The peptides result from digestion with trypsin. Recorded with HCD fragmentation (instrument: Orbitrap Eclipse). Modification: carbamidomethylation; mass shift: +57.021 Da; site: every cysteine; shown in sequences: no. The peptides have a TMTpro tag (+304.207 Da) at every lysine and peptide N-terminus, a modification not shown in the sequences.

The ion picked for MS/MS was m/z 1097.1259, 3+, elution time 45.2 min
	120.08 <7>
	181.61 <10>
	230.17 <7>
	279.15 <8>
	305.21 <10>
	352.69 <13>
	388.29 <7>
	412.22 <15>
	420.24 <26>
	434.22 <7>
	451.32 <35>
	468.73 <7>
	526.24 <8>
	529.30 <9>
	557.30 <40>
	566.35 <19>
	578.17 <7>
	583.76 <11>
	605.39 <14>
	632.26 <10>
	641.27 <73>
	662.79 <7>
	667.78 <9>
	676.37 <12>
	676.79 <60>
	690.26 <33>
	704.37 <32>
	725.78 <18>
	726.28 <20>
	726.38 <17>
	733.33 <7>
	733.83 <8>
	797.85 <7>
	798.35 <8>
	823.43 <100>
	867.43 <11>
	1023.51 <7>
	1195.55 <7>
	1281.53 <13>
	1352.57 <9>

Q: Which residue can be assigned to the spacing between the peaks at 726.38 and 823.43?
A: The peaks are 97.05 apart, matching proline (P) with residue mass 97.05.

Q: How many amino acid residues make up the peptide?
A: Peptide length = 23 residues.

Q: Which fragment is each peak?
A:
451.32 → y1 +K
566.35 → y2 +D
726.38 → y3 +C
823.43 → y4 +P
412.22 → y4++
1023.51 → y6 +AE
1195.55 → y8 +GD
420.24 → b1 +D
557.30 → b2 +H
279.15 → b2++
704.37 → b3 +F
352.69 → b3++
867.43 → b4 +Y
434.22 → b4++
690.26 → b8++
725.78 → b9++ +A
468.73 → b5-H3PO4++
526.24 → b6-H3PO4++
583.76 → b7-H3PO4++
1281.53 → b8-H3PO4
641.27 → b8-H3PO4++
1352.57 → b9-H3PO4
676.79 → b9-H3PO4++
733.33 → b10-H3PO4++
797.85 → b11-H3PO4++
529.30 → a2
676.37 → a3
120.08 → imm. F
305.21 → whole tag
726.28 → b9++ iso1
733.83 → b10-H3PO4++ iso1
798.35 → b11-H3PO4++ iso1

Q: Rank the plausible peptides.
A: DHFYS(ph)DDDAIEADSEGDAEPCDK (99%)